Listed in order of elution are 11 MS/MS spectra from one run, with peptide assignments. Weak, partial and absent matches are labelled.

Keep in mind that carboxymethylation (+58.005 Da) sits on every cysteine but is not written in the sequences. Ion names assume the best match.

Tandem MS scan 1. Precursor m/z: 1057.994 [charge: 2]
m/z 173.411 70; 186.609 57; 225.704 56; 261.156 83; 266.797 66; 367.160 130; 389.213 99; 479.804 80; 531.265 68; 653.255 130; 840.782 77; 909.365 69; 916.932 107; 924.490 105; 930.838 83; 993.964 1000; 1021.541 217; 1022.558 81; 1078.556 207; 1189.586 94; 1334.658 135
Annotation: y3 at 261.156; y4 at 389.213; y10 at 924.490; y11 at 1021.541; y12 at 1078.556; y15 at 1334.658; y20^2 at 916.932; y22^2 at 993.964; b11 at 909.365; y12-NH3^2 at 531.265; y13-NH3 at 1189.586; int PGPD at 367.160
Best candidate: GAPGPDGNN[Deamidated]GAQGPPGPQGVQGGK (80%); alternatively GAPGPDGN[Deamidated]NGAQGPPGPQGVQGGK (10%)
The doubt is over which residue is modified.
From protein: Collagen alpha-2(I) chain (COL1A2, P08123)
Residues: 520-543

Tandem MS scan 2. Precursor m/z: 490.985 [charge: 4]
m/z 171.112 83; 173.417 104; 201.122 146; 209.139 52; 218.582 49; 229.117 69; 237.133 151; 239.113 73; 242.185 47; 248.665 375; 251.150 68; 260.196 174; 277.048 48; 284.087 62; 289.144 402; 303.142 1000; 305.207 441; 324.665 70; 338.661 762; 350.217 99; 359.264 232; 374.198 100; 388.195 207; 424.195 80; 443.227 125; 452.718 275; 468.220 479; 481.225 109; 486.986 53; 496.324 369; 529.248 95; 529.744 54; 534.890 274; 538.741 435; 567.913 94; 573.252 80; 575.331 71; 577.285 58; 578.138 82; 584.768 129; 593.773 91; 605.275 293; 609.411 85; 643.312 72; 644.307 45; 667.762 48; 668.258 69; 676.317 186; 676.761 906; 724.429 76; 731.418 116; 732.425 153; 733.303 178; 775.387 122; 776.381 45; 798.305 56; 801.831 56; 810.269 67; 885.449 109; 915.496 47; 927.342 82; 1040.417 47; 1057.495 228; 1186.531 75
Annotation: y2 at 260.196; y3 at 359.264; y4 at 496.324; y4^2 at 248.665; y5 at 609.411; y5^2 at 305.207; y6 at 724.429; y7 at 885.449; y7^2 at 443.227; y9 at 1057.495; y9^2 at 529.248; y10 at 1186.531; y10^2 at 593.773; y11^2 at 643.312; b4 at 468.220; b5 at 605.275; b5^2 at 303.142; b6 at 676.317; b6^2 at 338.661; b7 at 775.387; b7^2 at 388.195; b8^2 at 452.718; b9^2 at 481.225; b10^2 at 538.741; b12^2 at 676.761; b13^2 at 733.303; b14^2 at 801.831; b14^3 at 534.890; b15^3 at 567.913; y2-H2O at 242.185; y10-H2O^2 at 584.768; b2-H2O at 239.113; b12-H2O^2 at 667.762; a5 at 577.285; int AV at 171.112; int VE-CO at 201.122; int HV-CO at 209.139; int VE at 229.117; int HV at 237.133; int IH at 251.150; int DC at 277.048; int IHV at 350.217; b12-H2O^2+i at 668.258
Best candidate: QQT[Dehydrated]QHAVEGDCDIHVLK (80%)

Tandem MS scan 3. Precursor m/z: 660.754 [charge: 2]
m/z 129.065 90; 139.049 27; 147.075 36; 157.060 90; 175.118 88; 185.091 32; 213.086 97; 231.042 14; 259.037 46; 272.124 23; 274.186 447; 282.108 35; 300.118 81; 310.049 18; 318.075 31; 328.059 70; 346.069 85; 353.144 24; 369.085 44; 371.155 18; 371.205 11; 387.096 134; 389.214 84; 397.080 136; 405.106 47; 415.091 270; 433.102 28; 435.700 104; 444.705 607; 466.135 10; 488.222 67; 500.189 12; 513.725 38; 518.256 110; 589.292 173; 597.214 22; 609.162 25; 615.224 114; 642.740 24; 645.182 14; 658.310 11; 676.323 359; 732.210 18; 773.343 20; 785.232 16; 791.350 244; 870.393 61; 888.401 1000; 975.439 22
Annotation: y1 at 175.118; y2 at 274.186; y3 at 389.214; y4 at 518.256; y5 at 589.292; y6 at 676.323; y7 at 791.350; y8 at 888.401; y8^2 at 444.705; y9 at 975.439; y9^2 at 488.222; b2 at 259.037; b3 at 346.069; b4 at 433.102; b6 at 645.182; b7 at 732.210; y3-H2O at 371.205; y6-H2O at 658.310; y7-H2O at 773.343; y8-H2O at 870.393; y8-H2O^2 at 435.700; b3-H2O at 328.059; b4-H2O at 415.091; b8-H2O at 785.232; a2 at 231.042; a3 at 318.075; a4 at 405.106; int SP at 185.091; int PD at 213.086; int SSP at 272.124; int SPD-H2O at 282.108; int SPD at 300.118; int PDSA at 371.155; int PDSAED at 615.224
Best candidate: CD[Dehydrated]SSPDSAEDVR (85%)
Theoretical neutral mass: 1319.4936 Da
Explained intensity: 86%
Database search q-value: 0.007
Order not shown by the fragments: C1-D2

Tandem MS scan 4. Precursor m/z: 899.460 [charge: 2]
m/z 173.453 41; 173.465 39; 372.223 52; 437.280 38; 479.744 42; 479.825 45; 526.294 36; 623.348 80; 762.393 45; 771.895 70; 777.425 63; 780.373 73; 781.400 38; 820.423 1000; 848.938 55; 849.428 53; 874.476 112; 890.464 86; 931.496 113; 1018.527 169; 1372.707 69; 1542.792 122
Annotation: y4 at 372.223; y6 at 526.294; y7 at 623.348; y9 at 777.425; y10 at 874.476; y11 at 931.496; y12 at 1018.527; y16 at 1372.707; y18 at 1542.792; y18^2 at 771.895; y19^2 at 820.423; y20^2 at 848.938
Best candidate: TGPP[Oxidation]GPSGISGPPGPPGPAGK (70%)

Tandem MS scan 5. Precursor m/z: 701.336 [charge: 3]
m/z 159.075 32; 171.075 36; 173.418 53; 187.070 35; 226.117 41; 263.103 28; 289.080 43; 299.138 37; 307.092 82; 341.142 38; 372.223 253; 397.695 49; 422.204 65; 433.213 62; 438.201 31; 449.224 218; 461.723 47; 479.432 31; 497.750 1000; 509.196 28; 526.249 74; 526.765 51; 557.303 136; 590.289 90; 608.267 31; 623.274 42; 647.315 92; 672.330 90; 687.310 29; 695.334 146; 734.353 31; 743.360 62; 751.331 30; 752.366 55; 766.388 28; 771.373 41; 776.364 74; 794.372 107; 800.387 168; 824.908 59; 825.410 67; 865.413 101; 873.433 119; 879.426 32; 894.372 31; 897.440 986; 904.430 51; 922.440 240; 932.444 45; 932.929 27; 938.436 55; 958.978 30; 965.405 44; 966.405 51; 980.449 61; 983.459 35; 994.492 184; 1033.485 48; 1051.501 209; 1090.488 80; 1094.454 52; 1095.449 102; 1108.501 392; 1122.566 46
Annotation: y4 at 372.223; y6 at 557.303; y7 at 672.330; y8 at 743.360; y9 at 800.387; y10 at 897.440; y10^2 at 449.224; y11 at 994.492; y11^2 at 497.750; y19^2 at 824.908; y20^2 at 873.433; b2 at 187.070; b7 at 608.267; b9 at 776.364; b11 at 980.449; b13 at 1108.501; y10-H2O at 879.426; b8-H2O at 687.310; b13-H2O at 1090.488; a2 at 159.075; parent-H2O^3 at 695.334; parent^2 at 1051.501; int P[Oxidation]G at 171.075; int QP at 226.117; int PGAD at 341.142; int P[Oxidation]GPPG at 422.204; int PPGAD at 438.201; y19^2+i at 825.410
Best candidate: GEP[Oxidation]GPPGPAGFAGPPGADGQPGAK (50%); alternatively GEPGPP[Oxidation]GPAGFAGPPGADGQPGAK (15%)
The doubt is over which residue is modified.

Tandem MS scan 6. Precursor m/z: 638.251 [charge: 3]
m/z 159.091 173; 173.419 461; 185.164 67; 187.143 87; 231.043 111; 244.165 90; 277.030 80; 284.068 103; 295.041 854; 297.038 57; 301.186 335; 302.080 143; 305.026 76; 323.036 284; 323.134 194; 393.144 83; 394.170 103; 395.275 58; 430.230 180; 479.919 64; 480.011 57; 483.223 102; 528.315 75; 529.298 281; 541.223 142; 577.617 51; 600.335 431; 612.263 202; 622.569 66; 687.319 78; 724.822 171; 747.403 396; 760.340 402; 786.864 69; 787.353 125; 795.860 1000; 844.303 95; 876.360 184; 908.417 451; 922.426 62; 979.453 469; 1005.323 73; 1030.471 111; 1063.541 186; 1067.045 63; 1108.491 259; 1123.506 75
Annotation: y2 at 244.165; y3 at 301.186; y4 at 430.230; y5 at 529.298; y6 at 600.335; y7 at 747.403; y8 at 908.417; y9 at 979.453; y10 at 1108.491; y13^2 at 724.822; y14^2 at 760.340; y15^2 at 795.860; y16^2 at 876.360; b2 at 323.036; b9 at 1005.323; b2-H2O at 305.026; a2 at 295.041
Best candidate: CCAAD[Dehydrated]DKEACFAVEGPK (45%); alternatively CCAADD[Dehydrated]KEACFAVEGPK (45%)
The doubt is over which residue is modified.
From protein: Albumin (ALB, P02769)
Residues: 581-597

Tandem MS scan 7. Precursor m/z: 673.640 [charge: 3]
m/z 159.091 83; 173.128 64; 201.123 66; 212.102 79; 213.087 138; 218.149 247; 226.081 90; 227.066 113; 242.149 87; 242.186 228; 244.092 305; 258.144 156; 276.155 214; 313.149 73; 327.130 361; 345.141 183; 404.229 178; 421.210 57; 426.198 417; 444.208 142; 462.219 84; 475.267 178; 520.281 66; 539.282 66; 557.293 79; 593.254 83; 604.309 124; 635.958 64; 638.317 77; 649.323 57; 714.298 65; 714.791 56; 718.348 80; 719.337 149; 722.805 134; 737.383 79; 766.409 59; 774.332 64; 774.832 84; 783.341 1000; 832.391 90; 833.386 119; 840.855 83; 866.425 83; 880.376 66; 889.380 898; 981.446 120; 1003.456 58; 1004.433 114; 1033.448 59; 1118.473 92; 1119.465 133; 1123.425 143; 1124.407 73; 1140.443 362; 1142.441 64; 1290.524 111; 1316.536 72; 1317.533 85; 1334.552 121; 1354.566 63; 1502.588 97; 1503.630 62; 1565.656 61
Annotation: y2 at 218.149; y3 at 404.229; y4 at 475.267; y5 at 604.309; y6 at 719.337; y7 at 833.386; y9 at 1004.433; y10 at 1119.465; y12 at 1334.552; b2 at 244.092; b3 at 345.141; b4 at 444.208; b5 at 557.293; y2-NH3 at 201.123; y12-H2O at 1316.536; y12-NH3 at 1317.533; y13-H2O^2 at 722.805; b2-H2O at 226.081; b2-NH3 at 227.066; b3-H2O at 327.130; b4-H2O at 426.198; b5-H2O at 539.282; immonium W at 159.091
Best candidate: DQTVIQNTDGNNN[Deamidated]EAWAK (45%); alternatively DQTVIQNTDGN[Deamidated]NNEAWAK (30%); alternatively DQTVIQNTDGNN[Deamidated]NEAWAK (10%); alternatively DQTVIQN[Deamidated]TDGNNNEAWAK (10%)
The doubt is over which residue is modified.
From protein: Serotransferrin (TF, Q29443)
Residues: 561-578

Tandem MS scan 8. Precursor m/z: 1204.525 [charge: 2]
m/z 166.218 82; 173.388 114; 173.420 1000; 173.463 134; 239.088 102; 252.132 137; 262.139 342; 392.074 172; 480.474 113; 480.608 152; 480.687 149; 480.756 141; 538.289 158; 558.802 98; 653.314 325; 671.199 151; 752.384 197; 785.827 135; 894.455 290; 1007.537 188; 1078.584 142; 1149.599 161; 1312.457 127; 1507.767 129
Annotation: y2 at 262.139; y4 at 538.289; y5 at 653.314; y6 at 752.384; y8 at 894.455; y9 at 1007.537; y10 at 1078.584; y11 at 1149.599; y14 at 1507.767; b6-H2O at 671.199; b12-H2O at 1312.457; int CDD at 392.074
Best candidate: EPACDDPDTEQAALAAVDYIN[Deamidated]K (90%)
Theoretical neutral mass: 2407.0373 Da
Explained intensity: 50%
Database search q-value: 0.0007
From protein: Alpha-2-HS-glycoprotein (AHSG, P12763)
Residues: 29-50
Order not shown by the fragments: E1-D8, T9-Q11, Y19-I20, N21-K22

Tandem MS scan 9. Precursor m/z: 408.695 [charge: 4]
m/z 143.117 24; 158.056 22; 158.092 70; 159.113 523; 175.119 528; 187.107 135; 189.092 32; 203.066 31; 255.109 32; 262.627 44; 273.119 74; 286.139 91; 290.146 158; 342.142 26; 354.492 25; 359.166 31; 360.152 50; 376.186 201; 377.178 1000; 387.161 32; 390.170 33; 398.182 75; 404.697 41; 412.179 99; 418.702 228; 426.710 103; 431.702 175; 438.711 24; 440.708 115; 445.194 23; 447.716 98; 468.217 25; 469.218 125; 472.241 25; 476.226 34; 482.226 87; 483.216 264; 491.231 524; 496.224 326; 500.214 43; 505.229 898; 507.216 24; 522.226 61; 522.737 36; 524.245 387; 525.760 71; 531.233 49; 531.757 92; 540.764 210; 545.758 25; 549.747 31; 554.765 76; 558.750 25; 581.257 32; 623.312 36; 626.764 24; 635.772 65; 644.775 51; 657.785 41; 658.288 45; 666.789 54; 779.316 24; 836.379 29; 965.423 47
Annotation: no ion series assigned
Best candidate: not identified

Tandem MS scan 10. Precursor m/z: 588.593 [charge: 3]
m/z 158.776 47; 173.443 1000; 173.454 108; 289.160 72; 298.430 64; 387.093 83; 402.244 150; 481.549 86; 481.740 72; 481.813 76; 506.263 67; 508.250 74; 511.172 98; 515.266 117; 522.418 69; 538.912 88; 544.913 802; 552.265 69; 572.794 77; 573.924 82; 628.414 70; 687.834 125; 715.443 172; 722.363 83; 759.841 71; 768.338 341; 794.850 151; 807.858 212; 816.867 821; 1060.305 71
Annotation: y2 at 289.160; y3 at 402.244; y5 at 628.414; y6 at 715.443; y9^2 at 572.794; y11^2 at 687.834; y12^2 at 768.338; y13^2 at 816.867; y13^3 at 544.913; y12-NH3^2 at 759.841; y13-H2O^2 at 807.858
Best candidate: MPCTEDYLSLILNR plus a calcium ion in place of two protons (+37.947 Da), site not determined (90%)
From protein: Albumin (ALB, P02769)
Residues: 469-482

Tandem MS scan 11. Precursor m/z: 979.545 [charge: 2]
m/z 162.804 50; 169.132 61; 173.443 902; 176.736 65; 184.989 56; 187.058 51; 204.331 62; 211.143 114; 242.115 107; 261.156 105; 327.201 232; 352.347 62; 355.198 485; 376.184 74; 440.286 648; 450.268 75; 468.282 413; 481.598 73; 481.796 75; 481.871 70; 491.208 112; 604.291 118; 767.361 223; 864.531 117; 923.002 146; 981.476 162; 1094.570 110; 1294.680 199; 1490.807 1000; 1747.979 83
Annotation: y2 at 261.156; y3 at 376.184; y4 at 491.208; y5 at 604.291; y6 at 767.361; y8 at 981.476; y9 at 1094.570; y11 at 1294.680; y13 at 1490.807; y17^2 at 923.002; b2 at 211.143; b4 at 355.198; b5 at 468.282; b5-H2O at 450.268; a4 at 327.201; a5 at 440.286; int PSG at 242.115
Best candidate: LPSGLPVSLLTLYLDN[Deamidated]NK (85%); alternatively LPSGLPVSLLTLYLDNN[Deamidated]K (10%)
The doubt is over which residue is modified.
Theoretical neutral mass: 1957.0772 Da
Explained intensity: 71%
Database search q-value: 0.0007
From protein: Lumican (LUM, P51884)
Residues: 199-216
Order not shown by the fragments: S3-G4, P6-V7, S8-L9, T11-L12, N17-K18

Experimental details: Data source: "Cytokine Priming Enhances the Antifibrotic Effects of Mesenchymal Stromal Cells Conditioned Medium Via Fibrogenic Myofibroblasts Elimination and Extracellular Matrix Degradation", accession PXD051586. This one is from Homo sapiens. Sample conditions: strain: adipose-derived mesenchymal stromal cells; material: conditioned medium; treatment: none (resting); extract: proteins retained on 3 kDa filter. The enzyme used for digestion was trypsin. Instrument for these spectra: Orbitrap Fusion.